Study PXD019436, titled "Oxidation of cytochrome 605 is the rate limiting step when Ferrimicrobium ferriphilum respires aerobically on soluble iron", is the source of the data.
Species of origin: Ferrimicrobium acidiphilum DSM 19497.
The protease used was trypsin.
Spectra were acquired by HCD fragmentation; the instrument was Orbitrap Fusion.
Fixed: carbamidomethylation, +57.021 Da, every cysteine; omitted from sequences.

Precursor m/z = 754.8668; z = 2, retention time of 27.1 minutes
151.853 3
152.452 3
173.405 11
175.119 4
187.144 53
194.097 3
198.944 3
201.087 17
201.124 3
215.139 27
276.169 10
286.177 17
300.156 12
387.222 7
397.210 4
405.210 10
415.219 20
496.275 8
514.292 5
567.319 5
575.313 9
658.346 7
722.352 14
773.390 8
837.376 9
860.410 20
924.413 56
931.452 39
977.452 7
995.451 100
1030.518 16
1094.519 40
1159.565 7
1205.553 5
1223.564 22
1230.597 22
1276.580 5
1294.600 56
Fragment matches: y1 +R (175.119), y2 +T (276.169), y3 +E (405.210), y5 +GI (575.313), y6 +M(+15.99) (722.352), y7 +D (837.376), y8 +S (924.413), y9 +A (995.451), y10 +V (1094.519), y11 +Q(+0.98) (1223.564), y12 +A (1294.600), b2 +TI (215.139), b3 +A (286.177), b4 +Q(+0.98) (415.219), b5 +V (514.292), y8-CH4SO (860.410), y9-CH4SO (931.452), y10-CH4SO (1030.518), y11-CH4SO (1159.565), y11-H2O (1205.553), y12-CH4SO (1230.597), y12-H2O (1276.580), b4-H2O (397.210), b5-H2O (496.275), b6-H2O (567.319), a2 (187.144), a4 (387.222), int. AQ(+0.98) (201.087), int. AQ(+0.98)V (300.156)
What it could be:
1. TIAQ(+0.98)VASDM(+15.99)GIETR (confidence 99%)
PTMs: deamidation on Q4 and oxidation on M9 | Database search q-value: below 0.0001 | Taxon: Ferrimicrobium acidiphilum | Order not shown by the fragments: T1-I2, G10-I11